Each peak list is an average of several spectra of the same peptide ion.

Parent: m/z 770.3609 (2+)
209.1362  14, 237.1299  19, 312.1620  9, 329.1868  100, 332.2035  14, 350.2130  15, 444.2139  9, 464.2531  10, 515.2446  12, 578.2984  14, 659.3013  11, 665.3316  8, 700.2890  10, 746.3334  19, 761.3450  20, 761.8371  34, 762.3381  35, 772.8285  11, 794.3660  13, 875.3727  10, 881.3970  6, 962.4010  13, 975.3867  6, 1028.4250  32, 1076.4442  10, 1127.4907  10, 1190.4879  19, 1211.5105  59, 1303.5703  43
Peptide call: HVLNNSESGSADPGR
ID confidence: almost certain
Other contenders: none in contention
Theoretical neutral mass: 1538.7073 Da
Bonds covered: 10 of 14
Residues the ladder does not order: H1-V2, G9-S10, P13-R15
Labelled peaks:
* 209.1362 = a2
* 237.1299 = b2
* 312.1620 = y3-NH3
* 329.1868 = y3
* 332.2035 = b3-H2O
* 350.2130 = b3
* 444.2139 = y4
* 464.2531 = b4
* 515.2446 = y5
* 578.2984 = b5
* 659.3013 = y7
* 665.3316 = b6
* 746.3334 = y8
* 761.3450 = p-H2O²⁺
* 761.8371 = p-NH3²⁺
* 762.3381 = p-NH3²⁺ 13C
* 794.3660 = b7
* 875.3727 = y9
* 881.3970 = b8
* 962.4010 = y10
* 1076.4442 = y11
* 1190.4879 = y12
* 1211.5105 = b12
* 1303.5703 = y13

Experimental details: Material from Zea mays was analysed. The fragments were produced by CID.